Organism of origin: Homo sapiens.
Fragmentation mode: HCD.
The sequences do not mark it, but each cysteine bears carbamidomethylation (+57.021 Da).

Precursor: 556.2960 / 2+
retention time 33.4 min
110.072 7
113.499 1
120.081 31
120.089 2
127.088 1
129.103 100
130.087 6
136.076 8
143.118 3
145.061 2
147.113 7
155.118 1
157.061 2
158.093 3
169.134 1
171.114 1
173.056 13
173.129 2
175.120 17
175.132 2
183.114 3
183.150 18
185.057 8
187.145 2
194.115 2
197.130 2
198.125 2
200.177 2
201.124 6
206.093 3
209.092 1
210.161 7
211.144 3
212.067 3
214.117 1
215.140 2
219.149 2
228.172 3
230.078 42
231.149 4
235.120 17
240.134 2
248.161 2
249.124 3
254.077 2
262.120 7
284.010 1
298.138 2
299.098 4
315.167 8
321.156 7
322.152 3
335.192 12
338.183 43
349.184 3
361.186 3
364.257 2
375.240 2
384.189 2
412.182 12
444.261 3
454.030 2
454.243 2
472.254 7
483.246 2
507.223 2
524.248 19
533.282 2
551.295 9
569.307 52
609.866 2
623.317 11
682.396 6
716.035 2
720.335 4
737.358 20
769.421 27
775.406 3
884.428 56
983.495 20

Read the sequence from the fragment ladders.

Neutral mass 1110.577 Da (precursor m/z 556.2960, 2+).

y series, read from the C-terminus, starting from water plus a proton (19.018):
y1 175.120: +156.102 = R
y2 338.183: +163.063 = Y
y? 524.248: +186.065 = a gap, perhaps W, or A + D, or E + G
y? 623.317: +99.069 = V
y? 737.358: +114.041 = N
y? 884.428: +147.070 = F
y? 983.495: +99.067 = V
Going from the last y ion to the whole peptide (MH+): 128.09 = K

Take a proton (1.007) as the start and read the b series from the N-terminus:
b2 228.172: +227.165 = a gap, perhaps K + V
b3 375.240: +147.068 = F

These singly charged ions give only part of the sequence: KVFNV{186.065}YR.

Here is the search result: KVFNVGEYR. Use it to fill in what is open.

186.065 Da is GE, whose residues add up to 186.064.
Total: 1110.582 Da calculated, 1110.577 Da from the precursor.

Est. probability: 90%
Ion assignments: 175.12 -> y1, 338.18 -> y2, 524.25 -> y4, 623.32 -> y5, 737.36 -> y6, 884.43 -> y7, 983.50 -> y8, 228.17 -> b2, 375.24 -> b3, 158.09 -> y1-NH3, 321.16 -> y2-NH3, 507.22 -> y4-NH3, 720.34 -> y6-NH3, 483.25 -> y8-H2O(2+), 210.16 -> b2-H2O, 211.14 -> b2-NH3, 472.25 -> b4-NH3, 200.18 -> a2, 361.19 -> internal VFN, 120.08 -> Imm-F, 136.08 -> Imm-Y